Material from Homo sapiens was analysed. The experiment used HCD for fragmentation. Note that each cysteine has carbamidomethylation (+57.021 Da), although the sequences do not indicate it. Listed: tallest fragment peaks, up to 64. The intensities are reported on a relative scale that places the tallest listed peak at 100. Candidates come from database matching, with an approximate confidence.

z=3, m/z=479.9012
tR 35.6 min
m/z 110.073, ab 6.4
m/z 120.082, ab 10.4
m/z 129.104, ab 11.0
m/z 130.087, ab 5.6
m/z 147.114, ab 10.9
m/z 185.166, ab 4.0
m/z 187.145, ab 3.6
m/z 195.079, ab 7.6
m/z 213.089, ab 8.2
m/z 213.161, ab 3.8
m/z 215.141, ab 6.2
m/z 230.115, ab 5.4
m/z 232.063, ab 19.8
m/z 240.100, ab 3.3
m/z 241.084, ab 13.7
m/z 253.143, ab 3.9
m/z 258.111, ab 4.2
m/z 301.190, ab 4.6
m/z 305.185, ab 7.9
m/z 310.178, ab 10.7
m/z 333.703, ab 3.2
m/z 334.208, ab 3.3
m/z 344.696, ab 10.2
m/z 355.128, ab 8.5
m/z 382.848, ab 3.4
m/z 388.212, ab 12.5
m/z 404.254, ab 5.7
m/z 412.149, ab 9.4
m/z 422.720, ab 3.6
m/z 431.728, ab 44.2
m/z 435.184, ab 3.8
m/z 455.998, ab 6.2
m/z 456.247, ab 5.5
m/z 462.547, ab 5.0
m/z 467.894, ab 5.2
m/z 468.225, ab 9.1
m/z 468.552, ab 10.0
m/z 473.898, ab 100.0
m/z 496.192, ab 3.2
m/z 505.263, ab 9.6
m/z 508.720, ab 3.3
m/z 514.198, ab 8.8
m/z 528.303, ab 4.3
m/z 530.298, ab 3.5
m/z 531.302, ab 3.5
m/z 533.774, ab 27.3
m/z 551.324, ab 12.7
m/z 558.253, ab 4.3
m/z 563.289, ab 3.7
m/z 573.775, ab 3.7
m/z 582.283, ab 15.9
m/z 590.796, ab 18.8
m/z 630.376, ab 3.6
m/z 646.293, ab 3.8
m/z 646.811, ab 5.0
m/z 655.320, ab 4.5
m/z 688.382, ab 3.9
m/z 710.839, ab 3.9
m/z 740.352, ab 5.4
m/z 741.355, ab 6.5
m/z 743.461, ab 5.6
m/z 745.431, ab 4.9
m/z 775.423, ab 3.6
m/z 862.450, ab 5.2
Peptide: QENGFSSHFVSAK (confident)
Molecular formula: C63H92N18O21 | Protein: Ras-related protein Rab-28 (RAB28, P51157) | Organism: Homo sapiens | Observed mass: 1436.682 Da | Order taken from the database: S11-A12
What each peak is: imm H = 110.073; imm F = 120.082; y1-H2O = 129.104; y1-NH3 = 130.087; y1 = 147.114; a2 = 230.115; b2-H2O = 240.100; b2-NH3 = 241.084; b2 = 258.111; y3 = 305.185; y6++ = 344.696; b3-NH3 = 355.128; y7++ = 388.212; y4 = 404.254; b4-NH3 = 412.149; y8-H2O++ = 422.720; y8++ = 431.728; b8-H2O++ = 435.184; p-H2O+++ = 473.898; y9++ = 505.263; b9-H2O++ = 508.720; y10++ = 533.774; y5 = 551.324; b10-H2O++ = 558.253; y11-NH3++ = 582.283; y11++ = 590.796; b12++ = 646.293; y12-NH3++ = 646.811; y12++ = 655.320; y6 = 688.382; y7 = 775.423; y8 = 862.450